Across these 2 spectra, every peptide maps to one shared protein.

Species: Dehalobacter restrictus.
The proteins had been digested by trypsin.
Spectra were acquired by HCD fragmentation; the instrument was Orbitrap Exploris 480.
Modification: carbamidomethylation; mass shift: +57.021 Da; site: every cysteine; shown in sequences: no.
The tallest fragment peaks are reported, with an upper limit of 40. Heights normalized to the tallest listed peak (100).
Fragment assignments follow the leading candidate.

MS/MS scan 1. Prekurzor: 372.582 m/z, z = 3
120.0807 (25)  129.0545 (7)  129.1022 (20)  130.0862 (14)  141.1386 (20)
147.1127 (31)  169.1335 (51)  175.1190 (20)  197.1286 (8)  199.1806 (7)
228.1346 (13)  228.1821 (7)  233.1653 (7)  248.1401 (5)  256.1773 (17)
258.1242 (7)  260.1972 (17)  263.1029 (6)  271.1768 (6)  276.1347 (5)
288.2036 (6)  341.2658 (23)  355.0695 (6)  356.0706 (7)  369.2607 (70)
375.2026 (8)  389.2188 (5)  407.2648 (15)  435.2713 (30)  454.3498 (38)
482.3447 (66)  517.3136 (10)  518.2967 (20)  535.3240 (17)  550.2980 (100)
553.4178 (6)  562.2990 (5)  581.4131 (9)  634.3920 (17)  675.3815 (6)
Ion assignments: 147.11 (y1), 260.20 (y2), 407.26 (y3), 535.32 (y4), 634.39 (y5), 256.18 (b2), 369.26 (b3), 482.34 (b4), 581.41 (b5), 129.10 (y1-H2O), 130.09 (y1-NH3), 517.31 (y4-H2O), 518.30 (y4-NH3), 120.08 (b2-NH3 2+), 233.17 (b4-NH3 2+), 228.18 (a2), 341.27 (a3), 454.35 (a4), 553.42 (a5), 228.13 (internal VQ), 248.14 (internal QF-CO), 276.13 (internal QF), 375.20 (internal VQF), 389.22 (internal QFL)
Ranking:
#1 RVLIVQFLK (0.99)

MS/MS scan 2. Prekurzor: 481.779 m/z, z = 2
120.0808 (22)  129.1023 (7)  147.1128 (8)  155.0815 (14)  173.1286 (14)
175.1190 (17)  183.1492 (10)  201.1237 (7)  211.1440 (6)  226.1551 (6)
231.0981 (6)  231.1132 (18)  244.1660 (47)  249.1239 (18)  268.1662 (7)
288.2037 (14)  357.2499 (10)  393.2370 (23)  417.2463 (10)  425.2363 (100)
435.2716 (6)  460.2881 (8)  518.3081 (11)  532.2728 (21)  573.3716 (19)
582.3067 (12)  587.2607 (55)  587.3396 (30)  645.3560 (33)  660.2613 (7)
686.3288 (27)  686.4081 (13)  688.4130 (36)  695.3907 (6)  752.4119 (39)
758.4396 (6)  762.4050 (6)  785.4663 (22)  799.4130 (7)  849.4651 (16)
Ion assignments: 175.12 (y1), 288.20 (y2), 435.27 (y3), 582.31 (y4), 695.39 (y5), 752.41 (y6), 849.47 (y7), 425.24 (y7 2+), 211.14 (b2), 268.17 (b3), 518.31 (y4-CH4SO), 688.41 (y6-CH4SO), 785.47 (y7-CH4SO), 393.24 (y7-CH4SO 2+), 183.15 (a2), 120.08 (imm. F)
Ranking:
#1 IPGIM[Oxidation]FLR (0.99)
Another precursor seems to contribute: SRPMDVILDEIR/3 at m/z 481.93, with 417.25 (y3), 532.27 (y4), 587.26 (b5), 645.36 (y5), 686.33 (b6), 758.44 (y6), 799.41 (b7)

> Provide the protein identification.
Cob(I)yrinic acid a,c-diamide adenosyltransferase (GQ588_08390, A0A857DJL0).

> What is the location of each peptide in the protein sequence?
RVLIVQFLK (34-42), IPGIMFLR (55-62).

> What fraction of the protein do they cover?
17 of 176 residues covered (10%).